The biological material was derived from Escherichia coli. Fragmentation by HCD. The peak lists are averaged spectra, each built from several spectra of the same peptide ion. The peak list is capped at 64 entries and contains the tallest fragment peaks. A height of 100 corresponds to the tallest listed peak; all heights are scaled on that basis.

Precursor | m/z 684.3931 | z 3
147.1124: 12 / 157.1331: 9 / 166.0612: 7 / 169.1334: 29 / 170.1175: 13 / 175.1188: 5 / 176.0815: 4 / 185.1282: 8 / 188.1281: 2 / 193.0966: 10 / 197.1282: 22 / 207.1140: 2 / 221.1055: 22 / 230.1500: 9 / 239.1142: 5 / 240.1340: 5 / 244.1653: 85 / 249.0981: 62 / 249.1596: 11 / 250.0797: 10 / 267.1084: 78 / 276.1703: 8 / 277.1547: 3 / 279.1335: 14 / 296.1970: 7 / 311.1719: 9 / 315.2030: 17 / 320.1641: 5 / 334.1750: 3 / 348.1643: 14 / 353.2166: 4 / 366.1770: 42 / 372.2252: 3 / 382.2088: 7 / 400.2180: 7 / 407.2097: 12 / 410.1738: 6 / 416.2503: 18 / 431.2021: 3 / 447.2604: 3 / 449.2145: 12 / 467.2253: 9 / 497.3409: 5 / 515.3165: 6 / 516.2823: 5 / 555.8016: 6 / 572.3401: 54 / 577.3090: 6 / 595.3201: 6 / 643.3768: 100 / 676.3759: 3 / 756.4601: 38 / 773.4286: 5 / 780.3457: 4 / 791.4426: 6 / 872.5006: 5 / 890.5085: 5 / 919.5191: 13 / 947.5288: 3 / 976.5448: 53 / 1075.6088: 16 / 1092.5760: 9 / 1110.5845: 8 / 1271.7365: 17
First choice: EHVTKPVVGYIAGVTAPKGK 99%
Modified residues: none; Chemical formula: C94H155N25O26; Calculated monoisotopic mass: 2050.1575 Da; Source protein: Succinate--CoA ligase [ADP-forming] subunit alpha (sucD, P0AGE9); Location: 224-243; Order taken from the database: E1-H2, P6-V7, I11-G13, V14-G19
Peaks accounted for: b_2 267.11; b_2-H2O 249.10; b_3 366.18; y_3-NH3 315.20; b_3-H2O 348.16; y_1 147.11; b_4-H2O 449.21; b_4 467.23; b_10-H2O 1092.58; b_10 1110.58; int. PVV 296.20; b_7 791.44; b_10++ 555.80; b_5 595.32; b_5-H2O 577.31; int. VGY 320.16; b_7-H2O 773.43; a_2 239.11; b_8-H2O 872.50; int. PVVGY 516.28; b_8 890.51; int. PVVG 353.22; b_13++ 676.38; b_9 947.53; int. GYI 334.18